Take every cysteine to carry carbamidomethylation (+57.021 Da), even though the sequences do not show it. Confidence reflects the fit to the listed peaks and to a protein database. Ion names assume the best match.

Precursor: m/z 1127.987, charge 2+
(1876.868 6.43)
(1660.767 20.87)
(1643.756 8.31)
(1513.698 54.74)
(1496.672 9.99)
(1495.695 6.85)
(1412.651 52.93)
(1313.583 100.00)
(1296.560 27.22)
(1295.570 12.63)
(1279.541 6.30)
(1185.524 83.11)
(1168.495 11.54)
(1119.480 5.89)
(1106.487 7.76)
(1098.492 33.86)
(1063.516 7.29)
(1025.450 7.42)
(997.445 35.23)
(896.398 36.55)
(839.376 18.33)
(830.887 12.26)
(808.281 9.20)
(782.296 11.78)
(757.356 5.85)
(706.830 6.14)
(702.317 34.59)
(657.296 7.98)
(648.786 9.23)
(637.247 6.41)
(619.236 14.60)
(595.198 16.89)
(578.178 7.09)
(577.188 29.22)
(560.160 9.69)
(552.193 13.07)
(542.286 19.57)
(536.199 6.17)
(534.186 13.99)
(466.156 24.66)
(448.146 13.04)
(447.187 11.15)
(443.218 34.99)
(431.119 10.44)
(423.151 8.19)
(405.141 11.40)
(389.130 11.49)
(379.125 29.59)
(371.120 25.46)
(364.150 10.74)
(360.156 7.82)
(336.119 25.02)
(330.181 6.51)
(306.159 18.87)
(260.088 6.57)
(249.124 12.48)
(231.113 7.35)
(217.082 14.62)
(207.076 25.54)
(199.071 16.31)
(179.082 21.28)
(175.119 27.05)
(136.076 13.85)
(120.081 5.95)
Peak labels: 175.119 y1 +R | 306.159 y2 +M | 443.218 y3 +H | 542.286 y4 +V | 702.317 y5 +C | 839.376 y6 +H | 896.398 y7 +G | 997.445 y8 +T | 1098.492 y9 +T | 1185.524 y10 +S | 1313.583 y11 +Q | 657.296 y11(2+) | 1412.651 y12 +V | 706.830 y12(2+) | 1513.698 y13 +T | 757.356 y13(2+) | 1660.767 y14 +F | 830.887 y14(2+) | 207.076 b1 +[Carbamyl]-Y | 379.125 b3 +GD | 466.156 b4 +S | 595.198 b5 +E | 1168.495 y10-NH3 | 1295.570 y11-H2O | 1296.560 y11-NH3 | 648.786 y11-NH3(2+) | 1495.695 y13-H2O | 1496.672 y13-NH3 | 448.146 b4-H2O | 577.188 b5-H2O | 179.082 a1 | 1119.480 precursor-NH3(2+) | 199.071 SE-H2O internal | 217.082 SE internal | 231.113 FT-H2O internal | 249.124 FT internal | 260.088 GDS internal | 364.150 SEF internal | 389.130 GDSE internal | 120.081 immonium F | 136.076 immonium Y
Best candidate: [Carbamyl]-YGDSEFTVQSTTGHCVHMR 99%
Modified residues: carbamylation on the N-terminus
Molecular formula: C93H139N29O33S2
Backbone bonds with an ion: 17 of 18
From protein: Heterogeneous nuclear ribonucleoprotein F (HNRNPF, P52597)
Residues: 276-294
Taxon: Homo sapiens

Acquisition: Sample from Homo sapiens. Recorded for this sample: clinical group: histologically normal; time: adult; material: CD4+ T cells; extract: basic reversed-phase peptide fractionation; method: basic reversed-phase fractionation, LTQ Orbitrap Elite; fraction: 14. The proteins had been digested by trypsin. Peptides were fragmented with HCD.